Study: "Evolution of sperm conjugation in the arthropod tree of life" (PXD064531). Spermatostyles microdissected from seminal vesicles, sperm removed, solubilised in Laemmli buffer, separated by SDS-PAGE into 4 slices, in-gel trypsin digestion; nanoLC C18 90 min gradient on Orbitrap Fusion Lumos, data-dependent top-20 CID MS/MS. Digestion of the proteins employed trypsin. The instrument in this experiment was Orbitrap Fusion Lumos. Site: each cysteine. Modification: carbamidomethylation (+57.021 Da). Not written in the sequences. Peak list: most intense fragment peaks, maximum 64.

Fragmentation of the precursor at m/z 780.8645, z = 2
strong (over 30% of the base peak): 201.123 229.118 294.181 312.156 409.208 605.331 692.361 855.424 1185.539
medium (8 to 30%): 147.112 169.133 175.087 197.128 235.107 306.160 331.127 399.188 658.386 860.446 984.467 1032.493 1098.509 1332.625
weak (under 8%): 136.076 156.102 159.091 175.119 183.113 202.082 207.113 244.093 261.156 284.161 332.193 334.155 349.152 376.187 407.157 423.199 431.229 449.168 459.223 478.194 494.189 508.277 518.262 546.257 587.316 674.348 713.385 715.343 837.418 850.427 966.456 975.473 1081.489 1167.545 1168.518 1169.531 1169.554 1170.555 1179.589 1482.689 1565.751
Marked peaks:
147.112 → y1 +K
294.181 → y2 +F
409.208 → y3 +D
508.277 → y4 +V
605.331 → y5 +P
692.361 → y6 +S
855.424 → y7 +Y
984.467 → y8 +E
1098.509 → y9 +N
1185.539 → y10 +S
229.118 → b2 +DI
376.187 → b3 +F
587.316 → y5-H2O
674.348 → y6-H2O
837.418 → y7-H2O
966.456 → y8-H2O
1081.489 → y9-NH3
1168.518 → y10-NH3
201.123 → a2
169.133 → int. PV-CO
197.128 → int. PV
202.082 → int. SN
207.113 → int. FS-CO
235.107 → int. FS
244.093 → int. NE
284.161 → int. SPV
312.156 → int. PVD
331.127 → int. SNE
349.152 → int. FSN
399.188 → int. SPVD
407.157 → int. NEY
459.223 → int. PVDF
478.194 → int. FSNE
494.189 → int. SNEY
136.076 → immonium Y
Assignment: DIFSNEYSPVDFK [confident]
Elemental formula: C72H101N15O24
Theoretical neutral mass: 1559.7144 Da
Explained intensity: 79%
Bond coverage: 11 of 12
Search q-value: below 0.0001
Measured neutral mass: 1559.714 Da